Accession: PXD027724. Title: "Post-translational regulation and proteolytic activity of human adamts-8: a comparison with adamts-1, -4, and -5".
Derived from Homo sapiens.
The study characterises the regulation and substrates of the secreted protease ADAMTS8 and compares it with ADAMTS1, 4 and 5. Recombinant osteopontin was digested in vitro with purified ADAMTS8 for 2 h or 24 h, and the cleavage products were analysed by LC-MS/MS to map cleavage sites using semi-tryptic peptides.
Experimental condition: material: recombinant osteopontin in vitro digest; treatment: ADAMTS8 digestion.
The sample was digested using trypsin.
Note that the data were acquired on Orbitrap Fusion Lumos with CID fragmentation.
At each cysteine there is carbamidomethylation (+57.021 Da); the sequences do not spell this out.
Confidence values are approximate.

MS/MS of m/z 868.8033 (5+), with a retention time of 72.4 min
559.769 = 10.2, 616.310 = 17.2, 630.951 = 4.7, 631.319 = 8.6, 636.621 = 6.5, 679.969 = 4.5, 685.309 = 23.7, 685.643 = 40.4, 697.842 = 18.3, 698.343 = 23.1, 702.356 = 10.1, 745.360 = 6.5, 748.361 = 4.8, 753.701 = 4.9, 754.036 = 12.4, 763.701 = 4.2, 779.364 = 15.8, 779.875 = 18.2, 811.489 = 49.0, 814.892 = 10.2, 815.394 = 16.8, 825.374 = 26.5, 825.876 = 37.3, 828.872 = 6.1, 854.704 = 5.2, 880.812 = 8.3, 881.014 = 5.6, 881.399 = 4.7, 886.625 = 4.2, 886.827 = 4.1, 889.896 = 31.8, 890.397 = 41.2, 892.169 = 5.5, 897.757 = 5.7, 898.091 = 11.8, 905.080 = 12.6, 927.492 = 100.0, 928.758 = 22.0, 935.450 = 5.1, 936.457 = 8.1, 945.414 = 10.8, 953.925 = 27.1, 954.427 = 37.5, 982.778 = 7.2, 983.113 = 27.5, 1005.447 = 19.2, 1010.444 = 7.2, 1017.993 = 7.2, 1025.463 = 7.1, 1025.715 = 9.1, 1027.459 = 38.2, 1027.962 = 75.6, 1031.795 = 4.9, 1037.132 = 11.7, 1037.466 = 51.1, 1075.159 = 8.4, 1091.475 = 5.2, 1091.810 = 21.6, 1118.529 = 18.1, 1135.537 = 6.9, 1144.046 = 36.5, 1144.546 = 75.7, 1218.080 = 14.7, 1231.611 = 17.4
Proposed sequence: HPYFYAPELLYYANKYN[Ammonia-loss]GVFQECCQAEDKGACLLPK (0.20); alternatively HPYFYAPELLYYAN[Ammonia-loss]KYNGVFQECCQAEDKGACLLPK (0.20)
Same sequence; the site is what is uncertain.
Observed mass: 4338.980 Da
Assignments under the best match: {"559.769": "b9++", "616.310": "b10++", "685.309": "y17+++", "685.643": "y17+++ isotope", "697.842": "b11++", "698.343": "b11++ isotope", "745.360": "y13++", "814.892": "b13++", "815.394": "b13++ isotope", "825.374": "y14++", "825.876": "y14++ isotope", "889.896": "y15++", "890.397": "y15++ isotope", "897.757": "b22+++", "898.091": "b22+++ isotope", "945.414": "y16-NH3++", "953.925": "y16++", "954.427": "y16++ isotope", "982.778": "y25+++", "1005.447": "b8+", "1027.459": "y17++", "1027.962": "y17++ isotope", "1037.132": "y26+++", "1118.529": "b9+", "1135.537": "b19-NH3++", "1144.046": "b19++", "1144.546": "b19++ isotope", "1231.611": "b10+"}